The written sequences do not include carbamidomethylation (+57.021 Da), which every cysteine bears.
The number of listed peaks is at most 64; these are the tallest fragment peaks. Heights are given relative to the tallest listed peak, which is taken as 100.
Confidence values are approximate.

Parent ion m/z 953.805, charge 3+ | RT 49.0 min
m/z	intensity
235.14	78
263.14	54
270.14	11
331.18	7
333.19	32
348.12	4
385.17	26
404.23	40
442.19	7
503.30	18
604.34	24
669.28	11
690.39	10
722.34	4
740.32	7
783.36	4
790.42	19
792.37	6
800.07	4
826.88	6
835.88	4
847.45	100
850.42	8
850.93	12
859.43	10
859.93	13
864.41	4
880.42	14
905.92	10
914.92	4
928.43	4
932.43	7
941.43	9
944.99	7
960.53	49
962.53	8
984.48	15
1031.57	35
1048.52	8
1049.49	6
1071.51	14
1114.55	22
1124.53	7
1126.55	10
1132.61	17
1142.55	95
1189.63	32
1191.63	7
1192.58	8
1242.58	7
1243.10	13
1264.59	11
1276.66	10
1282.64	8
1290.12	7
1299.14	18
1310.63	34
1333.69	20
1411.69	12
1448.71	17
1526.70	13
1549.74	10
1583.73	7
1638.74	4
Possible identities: none found

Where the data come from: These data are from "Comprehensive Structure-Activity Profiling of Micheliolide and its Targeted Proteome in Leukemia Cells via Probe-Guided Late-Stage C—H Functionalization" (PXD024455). Organism(s): Homo sapiens. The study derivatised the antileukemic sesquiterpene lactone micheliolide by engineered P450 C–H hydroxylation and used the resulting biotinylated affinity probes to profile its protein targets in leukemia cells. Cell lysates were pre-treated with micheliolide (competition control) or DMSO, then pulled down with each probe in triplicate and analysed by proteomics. Experimental condition: strain: M9-ENL1; material: cell lysate; extract: neutravidin pull-down with biotinylated micheliolide probe. The peptides result from digestion with trypsin. Instrument = Q Exactive Plus; fragmentation = HCD.